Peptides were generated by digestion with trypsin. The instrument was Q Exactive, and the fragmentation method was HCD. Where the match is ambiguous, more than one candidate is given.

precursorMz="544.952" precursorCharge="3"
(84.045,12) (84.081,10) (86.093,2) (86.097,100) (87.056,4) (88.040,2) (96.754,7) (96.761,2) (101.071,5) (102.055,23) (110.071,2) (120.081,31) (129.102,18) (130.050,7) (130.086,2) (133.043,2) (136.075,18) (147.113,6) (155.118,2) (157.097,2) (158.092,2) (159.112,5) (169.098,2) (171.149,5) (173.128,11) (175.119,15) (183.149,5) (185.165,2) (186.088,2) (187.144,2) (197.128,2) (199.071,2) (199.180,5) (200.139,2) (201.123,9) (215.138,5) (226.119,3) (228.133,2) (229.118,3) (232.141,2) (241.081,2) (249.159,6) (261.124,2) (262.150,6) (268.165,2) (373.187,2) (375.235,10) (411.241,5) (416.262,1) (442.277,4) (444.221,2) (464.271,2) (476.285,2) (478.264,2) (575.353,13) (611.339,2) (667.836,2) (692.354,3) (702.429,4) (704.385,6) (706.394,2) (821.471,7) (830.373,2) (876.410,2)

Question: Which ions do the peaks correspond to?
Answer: 86.097 is L/I immonium, 102.055 is a1, 175.119 is y1, 575.353 is y5, 84.045 is E-H2O immonium, 173.128 is internal-SI-CO, 84.081 is K-NH3 immonium, 375.235 is y3, 201.123 is internal-SI, 130.050 is b1, 262.150 is y2, 87.056 is N immonium, 229.118 is internal-VE, 88.040 is D immonium, 228.133 is internal-LN, 200.139 is internal-LN-CO, 158.092 is y1-NH3, 241.081 is b2-H2O

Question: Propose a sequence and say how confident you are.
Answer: [Acetyl]-SETDKLNVESIISR (confident)

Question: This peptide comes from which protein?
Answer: Serine/threonine-protein phosphatase (TRIADDRAFT_30170, B3S6H7, Trichoplax adhaerens), residues 2 to 15.

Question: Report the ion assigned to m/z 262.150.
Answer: Peak at m/z 262.150, assigned y2: the last 2 residues (SR), charge 1+.